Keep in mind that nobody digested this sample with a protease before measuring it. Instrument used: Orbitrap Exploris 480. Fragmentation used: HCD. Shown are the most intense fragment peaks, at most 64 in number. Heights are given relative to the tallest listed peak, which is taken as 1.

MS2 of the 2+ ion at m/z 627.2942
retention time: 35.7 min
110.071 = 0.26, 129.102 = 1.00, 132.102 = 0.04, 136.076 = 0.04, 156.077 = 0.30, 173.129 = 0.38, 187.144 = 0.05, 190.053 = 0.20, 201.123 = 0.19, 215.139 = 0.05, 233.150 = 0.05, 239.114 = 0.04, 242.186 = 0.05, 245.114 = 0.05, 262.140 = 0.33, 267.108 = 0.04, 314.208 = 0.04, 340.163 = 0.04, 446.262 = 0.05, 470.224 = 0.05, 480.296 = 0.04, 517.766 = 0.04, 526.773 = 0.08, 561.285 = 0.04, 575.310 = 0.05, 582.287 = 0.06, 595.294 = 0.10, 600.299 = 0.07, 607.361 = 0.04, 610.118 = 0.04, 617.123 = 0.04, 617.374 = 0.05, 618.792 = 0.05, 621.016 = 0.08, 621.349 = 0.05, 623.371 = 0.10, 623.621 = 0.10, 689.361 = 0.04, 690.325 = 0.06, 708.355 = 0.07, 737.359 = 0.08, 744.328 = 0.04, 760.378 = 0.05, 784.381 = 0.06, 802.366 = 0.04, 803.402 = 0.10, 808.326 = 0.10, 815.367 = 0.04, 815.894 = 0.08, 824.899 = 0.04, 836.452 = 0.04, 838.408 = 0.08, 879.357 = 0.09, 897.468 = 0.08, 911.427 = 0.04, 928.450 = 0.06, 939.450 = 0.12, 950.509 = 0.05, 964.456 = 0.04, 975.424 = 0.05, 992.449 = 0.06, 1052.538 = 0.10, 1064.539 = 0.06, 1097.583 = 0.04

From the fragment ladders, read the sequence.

Precursor at m/z 627.2942 and 2+, hence neutral mass 1252.574 Da.

Reading from the C-terminal end, the y series starts at water plus a proton (19.018):
y2 262.140: +243.122 = a gap that fits D + K, or R + S (order open)
y4 446.262: +184.122 = a gap that fits A + L/I (order open)
y5 561.285: +115.023 = D
y6 708.355: +147.070 = F
y7 836.452: +128.097 = K
y8 950.509: +114.057 = N
y9 1064.539: +114.030 = N
Gap between the last y ion and the whole peptide (MH+): 189.04 = M(+15.99) with the terminal +42.01

b series (read from the N-terminus; start 1.007, a proton):
b1 190.053: +189.046 = M(+15.99) with the terminal +42.01
b(n) 808.326: +618.273 = an unread stretch
b(n) 879.357: +71.031 = A
b(n) 992.449: +113.092 = L/I
From the last b ion up to MH+ less water: 243.12 = a gap that fits D + K, or R + S (order open)

Reading, N- to C-terminus: [Acetyl]-M[Oxidation]NNKFDAL<gap 243.122> (unresolved stretches are given as masses). Mass does not tell L from I, so L stands for either.

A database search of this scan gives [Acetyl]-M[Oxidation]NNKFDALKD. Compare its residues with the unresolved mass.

Gap 243.122 -> KD (243.122)
Total: 1252.576 Da calculated, 1252.574 Da from the precursor.

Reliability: very high
Peaks accounted for: b1 (190.053); y2-NH3 (245.114); y2 (262.140); y4 (446.262); y5 (561.285); precursor-CH4SO²⁺ (595.294); precursor-NH3²⁺ (618.792); y6 (708.355); b6-CH4SO (744.328); b6 (808.326); b7-CH4SO (815.367); y7 (836.452); b7 (879.357); b8-CH4SO (928.450); y8 (950.509); a8 (964.456); b8-NH3 (975.424); b8 (992.449); y9 (1064.539)